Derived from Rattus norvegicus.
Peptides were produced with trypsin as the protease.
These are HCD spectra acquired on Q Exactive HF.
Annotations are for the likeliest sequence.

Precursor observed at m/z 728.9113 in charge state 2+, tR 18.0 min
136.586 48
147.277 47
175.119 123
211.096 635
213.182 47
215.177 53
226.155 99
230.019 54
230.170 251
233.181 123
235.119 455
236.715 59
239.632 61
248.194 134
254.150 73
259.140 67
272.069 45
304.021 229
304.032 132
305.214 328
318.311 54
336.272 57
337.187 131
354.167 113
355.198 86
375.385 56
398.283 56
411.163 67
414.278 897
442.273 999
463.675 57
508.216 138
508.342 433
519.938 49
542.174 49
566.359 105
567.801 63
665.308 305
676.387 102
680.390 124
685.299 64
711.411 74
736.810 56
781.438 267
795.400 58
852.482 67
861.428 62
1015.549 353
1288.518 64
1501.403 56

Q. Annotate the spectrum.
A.
intact tag 305.214
int. HTGD 411.163
a1 414.278
b1 442.273
int. PHTGD 508.216
y2 508.342
b3 676.387
y4 680.390
y5 781.438
y7 1015.549

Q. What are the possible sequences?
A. [TMTpro]-HPHTGDGK[TMTpro]
Est. probability: 95%

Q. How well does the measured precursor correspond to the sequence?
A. The m/z should be 728.9113 in theory, so the error is +0.1 ppm.

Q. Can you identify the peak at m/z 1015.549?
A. The peak at m/z 1015.549 is y7: the last 7 residues (PHTGDGK), charge 1+.

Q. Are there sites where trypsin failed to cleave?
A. None were missed.